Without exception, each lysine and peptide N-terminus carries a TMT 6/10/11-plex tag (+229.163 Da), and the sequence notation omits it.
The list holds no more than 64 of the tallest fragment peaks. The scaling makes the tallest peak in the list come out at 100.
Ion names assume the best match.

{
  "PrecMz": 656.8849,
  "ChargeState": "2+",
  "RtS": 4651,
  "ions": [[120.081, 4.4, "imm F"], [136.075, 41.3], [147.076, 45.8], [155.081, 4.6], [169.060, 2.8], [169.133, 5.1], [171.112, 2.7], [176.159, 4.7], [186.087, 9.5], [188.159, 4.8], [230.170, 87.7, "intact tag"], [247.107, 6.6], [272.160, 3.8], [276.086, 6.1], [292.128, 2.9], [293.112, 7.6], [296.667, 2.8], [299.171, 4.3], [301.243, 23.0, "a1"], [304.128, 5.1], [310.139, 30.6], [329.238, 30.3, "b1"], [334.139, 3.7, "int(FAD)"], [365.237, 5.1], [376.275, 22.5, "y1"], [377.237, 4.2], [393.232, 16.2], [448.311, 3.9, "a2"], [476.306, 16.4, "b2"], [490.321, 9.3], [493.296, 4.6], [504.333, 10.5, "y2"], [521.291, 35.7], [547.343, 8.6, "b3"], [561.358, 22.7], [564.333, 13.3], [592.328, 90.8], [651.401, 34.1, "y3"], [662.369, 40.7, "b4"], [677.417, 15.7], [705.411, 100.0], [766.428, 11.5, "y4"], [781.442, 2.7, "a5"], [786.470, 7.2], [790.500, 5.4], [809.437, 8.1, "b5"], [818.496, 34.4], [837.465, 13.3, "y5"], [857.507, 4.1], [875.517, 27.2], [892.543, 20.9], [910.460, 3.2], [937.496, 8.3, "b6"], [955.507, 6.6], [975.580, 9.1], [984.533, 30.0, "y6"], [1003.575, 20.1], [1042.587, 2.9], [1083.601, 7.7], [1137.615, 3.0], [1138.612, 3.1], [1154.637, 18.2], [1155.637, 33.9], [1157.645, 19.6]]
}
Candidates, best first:
* VFADFQK (99%)
Mods: only the fixed ones | Calculated monoisotopic mass: 1311.7593 Da | Mass error: -3.1 ppm | Explained intensity: 33% | Backbone bonds with an ion: 6 of 6 | From protein: Glycerate kinase (Glyctk, Q9VQC4) | Organism: Drosophila melanogaster | Precursor neutral mass: 1311.755 Da | Order taken from the database: none

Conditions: The sample under study is from Drosophila melanogaster. Experimental condition: run type: fraction series; strain: w1118; material: thorax (skeletal muscle), male; mixed conditions: age 1 week and 8 weeks; fraction: 5. For digestion, trypsin was used. The instrument in this experiment was Orbitrap Fusion; ions were fragmented by HCD.